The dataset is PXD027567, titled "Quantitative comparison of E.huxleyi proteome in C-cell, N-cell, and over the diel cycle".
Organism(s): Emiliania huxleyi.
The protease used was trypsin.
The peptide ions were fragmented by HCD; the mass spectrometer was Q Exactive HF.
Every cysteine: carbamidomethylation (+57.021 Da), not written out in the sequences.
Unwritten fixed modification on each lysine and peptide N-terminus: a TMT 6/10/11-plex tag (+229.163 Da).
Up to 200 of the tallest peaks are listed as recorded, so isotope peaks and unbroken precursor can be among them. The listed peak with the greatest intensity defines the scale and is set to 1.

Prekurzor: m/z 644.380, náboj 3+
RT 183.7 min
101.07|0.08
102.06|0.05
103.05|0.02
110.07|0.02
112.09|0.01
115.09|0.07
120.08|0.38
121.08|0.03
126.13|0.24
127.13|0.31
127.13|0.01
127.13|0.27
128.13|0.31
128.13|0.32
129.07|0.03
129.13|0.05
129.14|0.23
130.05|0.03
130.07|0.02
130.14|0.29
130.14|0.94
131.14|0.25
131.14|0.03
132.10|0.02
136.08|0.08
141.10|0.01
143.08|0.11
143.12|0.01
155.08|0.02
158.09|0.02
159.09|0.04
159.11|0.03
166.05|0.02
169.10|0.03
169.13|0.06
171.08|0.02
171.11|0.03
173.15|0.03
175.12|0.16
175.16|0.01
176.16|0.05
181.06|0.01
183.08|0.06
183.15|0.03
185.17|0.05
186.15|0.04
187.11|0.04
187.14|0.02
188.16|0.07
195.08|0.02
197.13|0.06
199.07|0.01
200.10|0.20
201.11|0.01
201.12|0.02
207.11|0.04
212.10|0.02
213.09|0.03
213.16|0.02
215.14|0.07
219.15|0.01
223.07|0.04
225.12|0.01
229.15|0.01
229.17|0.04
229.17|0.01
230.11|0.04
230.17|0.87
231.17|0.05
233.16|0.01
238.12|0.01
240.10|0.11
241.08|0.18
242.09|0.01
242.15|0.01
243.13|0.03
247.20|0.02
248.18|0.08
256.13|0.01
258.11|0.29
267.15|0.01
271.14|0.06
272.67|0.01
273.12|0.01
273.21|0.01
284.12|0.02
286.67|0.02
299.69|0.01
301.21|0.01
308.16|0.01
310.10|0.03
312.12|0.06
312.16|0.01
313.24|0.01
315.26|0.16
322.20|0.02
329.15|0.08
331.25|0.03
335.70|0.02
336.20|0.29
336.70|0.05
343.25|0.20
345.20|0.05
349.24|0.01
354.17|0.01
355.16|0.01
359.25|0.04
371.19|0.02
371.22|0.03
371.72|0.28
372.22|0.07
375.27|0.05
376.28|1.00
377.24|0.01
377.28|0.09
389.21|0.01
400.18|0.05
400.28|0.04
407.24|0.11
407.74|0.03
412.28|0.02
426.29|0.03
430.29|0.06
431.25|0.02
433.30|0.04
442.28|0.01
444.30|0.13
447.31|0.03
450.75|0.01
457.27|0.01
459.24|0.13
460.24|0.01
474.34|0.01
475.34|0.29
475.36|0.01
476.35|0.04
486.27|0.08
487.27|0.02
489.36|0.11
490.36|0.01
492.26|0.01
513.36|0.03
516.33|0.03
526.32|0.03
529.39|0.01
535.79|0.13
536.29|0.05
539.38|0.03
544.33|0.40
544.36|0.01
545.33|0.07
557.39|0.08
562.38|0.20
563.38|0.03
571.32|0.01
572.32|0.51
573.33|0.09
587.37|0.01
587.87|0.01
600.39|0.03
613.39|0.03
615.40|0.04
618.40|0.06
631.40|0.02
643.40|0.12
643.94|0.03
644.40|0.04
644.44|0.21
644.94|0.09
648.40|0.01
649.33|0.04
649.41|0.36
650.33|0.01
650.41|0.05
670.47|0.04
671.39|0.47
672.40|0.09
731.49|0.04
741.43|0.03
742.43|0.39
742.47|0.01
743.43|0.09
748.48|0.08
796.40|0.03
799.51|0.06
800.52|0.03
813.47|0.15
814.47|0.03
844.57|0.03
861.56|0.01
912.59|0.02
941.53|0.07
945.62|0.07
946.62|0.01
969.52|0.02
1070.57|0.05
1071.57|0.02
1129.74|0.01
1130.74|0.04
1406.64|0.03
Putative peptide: DNIVAAQELVSSVK (99%)
PTMs: only the fixed ones; Elemental formula: C79[13C]8H149N19[15N]2O27; Cleavages seen: 13 of 13; Species: Emiliania huxleyi; Observed mass: 1930.118 Da
Peaks accounted for: 101.07 is imm Q, 102.06 is imm E, 126.13 is reporter ion, 127.13 is reporter ion, 127.13 is reporter ion, 127.13 is reporter ion, 128.13 is reporter ion, 128.13 is reporter ion, 129.13 is reporter ion, 129.14 is reporter ion, 130.14 is reporter ion, 130.14 is reporter ion, 131.14 is reporter ion, 131.14 is reporter ion, 230.17 is intact tag, 231.17 is intact tag iso1, 242.15 is int VAA, 271.14 is int AAQ, 329.15 is int AQE, 345.20 is b1, 359.25 is y1-17, 371.19 is int QEL, 376.28 is y1, 377.28 is y1 iso1, 400.18 is int AAQE, 431.25 is a2, 459.24 is b2, 460.24 is b2 iso1, 475.34 is y2, 476.35 is y2 iso1, 544.33 is a3, 544.36 is y3-18, 545.33 is a3 iso1, 562.38 is y3, 563.38 is y3 iso1, 572.32 is b3, 573.33 is b3 iso1, 631.40 is y4-18, 643.40 is a4, 644.40 is a4 iso1, 649.41 is y4, 650.41 is y4 iso1, 671.39 is b4, 672.40 is b4 iso1, 742.43 is b5, 743.43 is b5 iso1, 748.48 is y5, 813.47 is b6, 814.47 is b6 iso1, 861.56 is y6, 941.53 is b7, 1070.57 is b8, 1071.57 is b8 iso1